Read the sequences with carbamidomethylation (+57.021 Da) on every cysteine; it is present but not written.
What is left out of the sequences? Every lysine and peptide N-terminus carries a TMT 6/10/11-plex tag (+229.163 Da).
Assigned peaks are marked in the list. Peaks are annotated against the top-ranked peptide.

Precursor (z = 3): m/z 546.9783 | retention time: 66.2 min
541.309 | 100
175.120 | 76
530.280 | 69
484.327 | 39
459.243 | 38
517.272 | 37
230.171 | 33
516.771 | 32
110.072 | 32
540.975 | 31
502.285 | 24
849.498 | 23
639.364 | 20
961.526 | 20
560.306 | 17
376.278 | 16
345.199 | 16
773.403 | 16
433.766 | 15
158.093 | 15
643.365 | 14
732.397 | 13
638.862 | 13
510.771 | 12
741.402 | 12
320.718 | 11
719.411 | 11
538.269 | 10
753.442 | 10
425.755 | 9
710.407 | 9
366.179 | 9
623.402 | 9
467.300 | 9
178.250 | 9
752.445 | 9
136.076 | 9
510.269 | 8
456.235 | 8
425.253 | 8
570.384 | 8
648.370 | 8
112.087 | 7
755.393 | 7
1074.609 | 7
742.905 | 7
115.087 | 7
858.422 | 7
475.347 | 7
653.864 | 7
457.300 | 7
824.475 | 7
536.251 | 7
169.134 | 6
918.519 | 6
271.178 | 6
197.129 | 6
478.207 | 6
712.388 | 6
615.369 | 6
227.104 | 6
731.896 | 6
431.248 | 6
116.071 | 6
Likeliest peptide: no reliable match

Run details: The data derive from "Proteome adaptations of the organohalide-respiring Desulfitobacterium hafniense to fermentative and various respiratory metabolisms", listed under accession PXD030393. The sample is from Desulfitobacterium hafniense DCB-2. Sample details: strain: DCB-2; material: cells; extract: OFF-Gel peptide fraction; fraction: 04. Peptides were produced with trypsin as the protease. The mass spectrometer used was Orbitrap Fusion Lumos, with HCD as the fragmentation method.